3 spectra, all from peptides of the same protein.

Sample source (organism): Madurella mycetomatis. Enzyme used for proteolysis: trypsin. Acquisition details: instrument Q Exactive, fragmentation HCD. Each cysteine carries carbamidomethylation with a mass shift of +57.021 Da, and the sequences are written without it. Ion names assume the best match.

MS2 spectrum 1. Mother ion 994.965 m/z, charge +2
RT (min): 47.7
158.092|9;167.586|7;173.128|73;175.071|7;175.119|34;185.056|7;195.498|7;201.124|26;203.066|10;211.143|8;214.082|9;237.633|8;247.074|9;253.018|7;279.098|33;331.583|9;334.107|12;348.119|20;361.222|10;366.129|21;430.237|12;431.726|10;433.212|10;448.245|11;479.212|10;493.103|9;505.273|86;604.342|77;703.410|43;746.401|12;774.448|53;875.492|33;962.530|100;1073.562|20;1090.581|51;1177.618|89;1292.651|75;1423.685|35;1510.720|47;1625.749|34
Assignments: 175.119 [y1 +R] | 361.222 [y3 +SV] | 505.273 [y5 +GS] | 604.342 [y6 +V] | 703.410 [y7 +V] | 774.448 [y8 +A] | 875.492 [y9 +T] | 962.530 [y10 +S] | 1090.581 [y11 +Q] | 1177.618 [y12 +S] | 1292.651 [y13 +D] | 1423.685 [y14 +M] | 1510.720 [y15 +S] | 1625.749 [y16 +D] | 201.124 [b2 +SL] | 479.212 [b4 +YD] | 158.092 [y1-NH3] | 430.237 [y4-H2O] | 1073.562 [y11-NH3] | 173.128 [a2] | 175.071 [internal SS] | 185.056 [internal DS-H2O] | 203.066 [internal DS] | 247.074 [internal MD] | 279.098 [internal YD] | 334.107 [internal DSM] | 348.119 [internal YDS-H2O] | 366.129 [internal YDS]
Assignment: SLYDSMDSQSTAVVGSSVR (confident, 99%)

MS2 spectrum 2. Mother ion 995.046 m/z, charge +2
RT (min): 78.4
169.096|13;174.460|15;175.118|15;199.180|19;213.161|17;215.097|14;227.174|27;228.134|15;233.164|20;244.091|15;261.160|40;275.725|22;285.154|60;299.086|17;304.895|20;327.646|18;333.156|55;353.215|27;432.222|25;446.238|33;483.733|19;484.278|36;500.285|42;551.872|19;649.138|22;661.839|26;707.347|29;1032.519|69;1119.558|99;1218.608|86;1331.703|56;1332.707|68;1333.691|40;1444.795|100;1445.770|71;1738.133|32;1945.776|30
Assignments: 175.118 [y1 +R] | 707.347 [y7] | 1032.519 [y10 +PVE] | 1218.608 [y12 +VS] | 1331.703 [y13 +I] | 285.154 [b3 +VGQ] | 432.222 [b4 +F] | 199.180 [internal II-CO] | 227.174 [internal II] | 233.164 [internal FI-CO] | 261.160 [internal FI] | 333.156 [internal GQF] | 446.238 [internal GQFI] | 1332.707 [y13 isotope]
Assignment: VGQFIIIVSPVEATTMAGR (confident, 99%)

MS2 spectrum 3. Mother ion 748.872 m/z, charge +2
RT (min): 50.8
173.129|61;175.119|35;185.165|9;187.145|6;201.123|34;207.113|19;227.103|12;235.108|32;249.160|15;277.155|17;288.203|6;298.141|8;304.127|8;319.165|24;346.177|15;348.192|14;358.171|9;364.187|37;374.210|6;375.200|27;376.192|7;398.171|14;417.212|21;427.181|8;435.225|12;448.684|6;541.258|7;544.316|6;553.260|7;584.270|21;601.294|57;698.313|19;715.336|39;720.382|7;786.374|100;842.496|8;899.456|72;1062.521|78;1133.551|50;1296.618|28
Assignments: 175.119 [y1 +R] | 375.200 [y3 +AE] | 601.294 [y5 +PE] | 715.336 [y6 +N] | 358.171 [y6++] | 786.374 [y7 +A] | 899.456 [y8 +L] | 1062.521 [y9 +Y] | 1133.551 [y10 +A] | 1296.618 [y11 +Y] | 201.123 [b2 +SL] | 364.187 [b3 +Y] | 435.225 [b4 +A] | 584.270 [y5-NH3] | 698.313 [y6-NH3] | 346.177 [b3-H2O] | 417.212 [b4-H2O] | 173.129 [a2] | 207.113 [internal YA-CO] | 227.103 [internal PE] | 235.108 [internal YA] | 249.160 [internal LY-CO] | 277.155 [internal LY] | 298.141 [internal PEA] | 348.192 [internal LYA] | 398.171 [internal YAY] | 427.181 [internal PEAE]
Assignment: SLYAYLANPEAER (confident, 99%)

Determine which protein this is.
Neutral ceramidase (MMYC01_205512, A0A175W3N0).

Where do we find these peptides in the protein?
SLYAYLANPEAER (232-244), SLYDSMDSQSTAVVGSSVR (389-407), VGQFIIIVSPVEATTMAGR (513-531).

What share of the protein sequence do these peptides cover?
Coverage by residue: 51 of 763 (7%).